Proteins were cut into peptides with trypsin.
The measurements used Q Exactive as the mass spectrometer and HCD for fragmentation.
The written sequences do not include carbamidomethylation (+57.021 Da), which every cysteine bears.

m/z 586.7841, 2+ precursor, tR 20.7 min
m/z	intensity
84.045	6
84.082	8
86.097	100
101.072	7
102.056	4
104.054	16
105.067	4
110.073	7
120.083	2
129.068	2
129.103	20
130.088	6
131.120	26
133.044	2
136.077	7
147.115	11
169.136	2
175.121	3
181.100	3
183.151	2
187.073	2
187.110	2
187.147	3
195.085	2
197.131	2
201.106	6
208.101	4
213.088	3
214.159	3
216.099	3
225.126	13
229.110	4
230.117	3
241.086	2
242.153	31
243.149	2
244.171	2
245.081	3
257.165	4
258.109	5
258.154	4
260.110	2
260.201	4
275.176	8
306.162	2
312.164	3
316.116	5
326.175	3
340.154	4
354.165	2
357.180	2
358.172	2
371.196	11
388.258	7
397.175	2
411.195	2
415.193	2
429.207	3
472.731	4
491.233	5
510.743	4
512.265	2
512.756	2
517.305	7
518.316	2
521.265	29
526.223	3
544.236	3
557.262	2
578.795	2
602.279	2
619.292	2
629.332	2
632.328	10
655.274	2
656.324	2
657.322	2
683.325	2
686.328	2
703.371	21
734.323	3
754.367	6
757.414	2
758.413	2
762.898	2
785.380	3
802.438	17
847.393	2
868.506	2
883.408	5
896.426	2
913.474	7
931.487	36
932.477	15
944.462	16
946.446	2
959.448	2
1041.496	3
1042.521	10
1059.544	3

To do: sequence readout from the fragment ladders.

At charge 2+, a precursor m/z of 586.7841 gives a neutral mass of 1171.554 Da.

The y ladder begins at 19.018 (water plus a proton) and is read from the C-terminus:
y1 147.115: +128.097 = K
y? 491.233: +344.118 = a gap (residues unknown)
y? 619.292: +128.059 = Q
y? 734.323: +115.031 = D
y? 847.393: +113.070 = L/I
y? 944.462: +97.069 = P
y? 1041.496: +97.034 = P
Whole peptide (MH+) minus the last y ion: 131.06 = M

What the steps support is MPPLDQ<gap 344.118>K; they leave the rest open. Any L could be I.

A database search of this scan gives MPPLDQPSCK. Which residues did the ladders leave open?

The gap of 344.118 is PSC[+57.0215], calculated 344.115.
The whole peptide comes to 1171.537 Da, against 1171.554 measured.

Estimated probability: 0.99
Fragment assignments:
84.045: immonium Q-NH3
84.082: immonium K-NH3
86.097: immonium L/I
101.072: immonium Q
104.054: immonium M
129.103: y1-H2O
130.088: y1-NH3
133.044: immonium C(cam)
147.115: y1
201.106: a2
326.175: int. PLD
357.180: int. LDQ
415.193: y7-H2O++
472.731: y8++
491.233: y4
512.265: y9-H2O++
512.756: y9-NH3++
521.265: y9++
619.292: y5
734.323: y6
847.393: y7
944.462: y8
1041.496: y9